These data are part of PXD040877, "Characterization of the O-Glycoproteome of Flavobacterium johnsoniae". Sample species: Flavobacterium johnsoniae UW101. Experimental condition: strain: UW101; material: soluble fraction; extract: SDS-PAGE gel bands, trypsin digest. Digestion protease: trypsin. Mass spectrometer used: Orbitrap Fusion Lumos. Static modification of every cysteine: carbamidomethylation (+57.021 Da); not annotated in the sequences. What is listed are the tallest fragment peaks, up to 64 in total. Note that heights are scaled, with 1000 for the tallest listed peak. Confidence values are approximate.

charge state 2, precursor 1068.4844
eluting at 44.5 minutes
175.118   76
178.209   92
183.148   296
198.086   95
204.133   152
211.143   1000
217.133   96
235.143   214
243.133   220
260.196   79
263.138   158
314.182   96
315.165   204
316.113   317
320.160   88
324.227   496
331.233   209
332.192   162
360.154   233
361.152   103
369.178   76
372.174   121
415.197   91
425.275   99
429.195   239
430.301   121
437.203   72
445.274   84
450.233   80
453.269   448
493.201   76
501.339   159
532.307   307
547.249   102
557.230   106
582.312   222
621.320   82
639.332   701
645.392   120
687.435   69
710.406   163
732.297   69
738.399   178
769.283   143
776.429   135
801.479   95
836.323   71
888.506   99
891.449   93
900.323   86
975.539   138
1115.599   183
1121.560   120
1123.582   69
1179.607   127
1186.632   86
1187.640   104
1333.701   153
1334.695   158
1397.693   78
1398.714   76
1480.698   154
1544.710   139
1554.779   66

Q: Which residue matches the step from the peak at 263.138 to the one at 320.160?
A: It works out to 57.022, which fits glycine (G) (residue mass 57.021).

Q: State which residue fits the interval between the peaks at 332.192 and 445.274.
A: The peaks are 113.082 apart, matching leucine or isoleucine (L/I) with residue mass 113.084.

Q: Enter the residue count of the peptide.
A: Residue count: 19.

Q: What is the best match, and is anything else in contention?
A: VYGSANPFDFM[Oxidation]DMISLQGK
Estimated confidence: 99%
Alternative assignments: none

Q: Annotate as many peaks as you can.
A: 204.133 is y2+; 235.143 is a2+; 263.138 is b2+; 314.182 is y3-H2O+; 315.165 is y3-NH3+; 320.160 is b3+; 332.192 is y3+; 445.274 is y4+; 532.307 is y5+; 645.392 is y6+; 776.429 is y7+; 891.449 is y8+; 1121.560 is y10-CH4SO+; 1480.698 is y13-CH4SO+; 1544.710 is y13+